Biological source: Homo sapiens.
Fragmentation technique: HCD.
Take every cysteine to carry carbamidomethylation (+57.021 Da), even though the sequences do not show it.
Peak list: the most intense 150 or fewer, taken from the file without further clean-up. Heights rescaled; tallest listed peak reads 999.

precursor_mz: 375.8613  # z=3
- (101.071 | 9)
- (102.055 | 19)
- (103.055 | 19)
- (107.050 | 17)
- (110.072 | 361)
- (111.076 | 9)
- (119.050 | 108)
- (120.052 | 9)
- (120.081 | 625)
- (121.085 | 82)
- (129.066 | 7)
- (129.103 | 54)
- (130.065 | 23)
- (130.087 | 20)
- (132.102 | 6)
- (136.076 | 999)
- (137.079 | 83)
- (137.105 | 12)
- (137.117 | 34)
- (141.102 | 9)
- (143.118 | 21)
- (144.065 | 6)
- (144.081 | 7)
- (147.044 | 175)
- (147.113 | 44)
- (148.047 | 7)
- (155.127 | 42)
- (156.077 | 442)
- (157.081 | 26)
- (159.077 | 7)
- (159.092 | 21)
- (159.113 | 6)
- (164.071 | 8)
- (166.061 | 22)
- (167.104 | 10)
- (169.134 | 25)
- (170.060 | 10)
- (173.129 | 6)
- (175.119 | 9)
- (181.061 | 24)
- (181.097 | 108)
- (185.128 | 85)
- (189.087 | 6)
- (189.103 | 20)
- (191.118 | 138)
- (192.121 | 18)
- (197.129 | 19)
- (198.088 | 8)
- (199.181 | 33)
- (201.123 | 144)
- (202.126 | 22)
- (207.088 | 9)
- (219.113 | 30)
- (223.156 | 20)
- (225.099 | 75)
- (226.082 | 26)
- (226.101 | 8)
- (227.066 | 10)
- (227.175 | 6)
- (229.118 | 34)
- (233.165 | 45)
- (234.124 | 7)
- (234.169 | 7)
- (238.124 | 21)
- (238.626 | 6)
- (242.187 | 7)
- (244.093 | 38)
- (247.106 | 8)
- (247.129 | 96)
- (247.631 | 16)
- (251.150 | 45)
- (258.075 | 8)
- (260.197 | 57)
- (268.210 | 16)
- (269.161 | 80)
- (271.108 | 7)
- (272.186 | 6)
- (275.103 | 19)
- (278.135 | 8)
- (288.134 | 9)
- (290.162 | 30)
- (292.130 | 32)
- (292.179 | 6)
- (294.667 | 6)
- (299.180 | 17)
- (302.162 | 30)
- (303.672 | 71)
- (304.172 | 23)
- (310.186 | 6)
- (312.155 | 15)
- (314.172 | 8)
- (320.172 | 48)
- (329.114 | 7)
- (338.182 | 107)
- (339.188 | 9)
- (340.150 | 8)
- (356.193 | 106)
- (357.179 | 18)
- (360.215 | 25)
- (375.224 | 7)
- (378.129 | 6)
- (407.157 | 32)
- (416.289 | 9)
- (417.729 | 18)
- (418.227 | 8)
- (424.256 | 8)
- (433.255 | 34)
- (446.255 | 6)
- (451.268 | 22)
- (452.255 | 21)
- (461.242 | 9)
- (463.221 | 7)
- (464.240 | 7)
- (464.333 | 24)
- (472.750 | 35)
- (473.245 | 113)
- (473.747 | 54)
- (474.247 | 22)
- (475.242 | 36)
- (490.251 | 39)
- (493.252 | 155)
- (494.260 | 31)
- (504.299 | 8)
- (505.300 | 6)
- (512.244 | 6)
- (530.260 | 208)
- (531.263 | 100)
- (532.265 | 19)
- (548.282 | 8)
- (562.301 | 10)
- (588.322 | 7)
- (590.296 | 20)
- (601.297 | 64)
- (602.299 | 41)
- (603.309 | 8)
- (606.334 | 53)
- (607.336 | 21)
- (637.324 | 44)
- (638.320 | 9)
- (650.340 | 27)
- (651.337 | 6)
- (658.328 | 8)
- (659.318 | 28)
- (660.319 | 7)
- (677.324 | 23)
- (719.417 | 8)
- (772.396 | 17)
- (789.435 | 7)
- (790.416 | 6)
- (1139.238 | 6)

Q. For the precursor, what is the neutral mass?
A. Take the m/z, subtract 1.00728, multiply what remains by 3, and you get 1124.562 Da.

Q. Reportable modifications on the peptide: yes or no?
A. No, there is none to report.

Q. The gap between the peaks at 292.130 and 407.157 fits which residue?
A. The gap is 115.027, which matches aspartate (D), residue mass 115.027.

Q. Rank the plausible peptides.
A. YQDIIHSIH, probability 0.99

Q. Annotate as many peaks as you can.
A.
101.071: imm Q
110.072: imm H
111.076: imm H isotope
136.076: imm Y
137.079: imm Y isotope
156.077: y1
157.081: y1 isotope
173.129: internal-SI-CO
199.181: internal-II-CO
201.123: internal-SI
202.126: internal-SI isotope
207.088: internal-HS-H2O
225.099: internal-HS
226.101: internal-HS isotope
227.175: internal-II
229.118: internal-DI
238.124: y4-H2O++
238.626: y4-H2O++ isotope
244.093: internal-QD
247.129: y4++
247.631: y4++ isotope
251.150: y2-H2O
269.161: y2
275.103: b2-NH3
292.130: b2
294.667: y5-H2O++
303.672: y5++
304.172: y5++ isotope
338.182: y3-H2O
339.188: y3-H2O isotope
356.193: y3
357.179: internal-QDI
360.215: y6++
407.157: b3
417.729: y7++
418.227: y7++ isotope
451.268: internal-IIHS
472.750: y8-H2O++
473.245: y8-NH3++
473.747: y8-NH3++ isotope
474.247: y8-NH3++ 2nd isotope
475.242: y4-H2O
493.252: y4
494.260: y4 isotope
588.322: y5-H2O
606.334: y5
607.336: y5 isotope
719.417: y6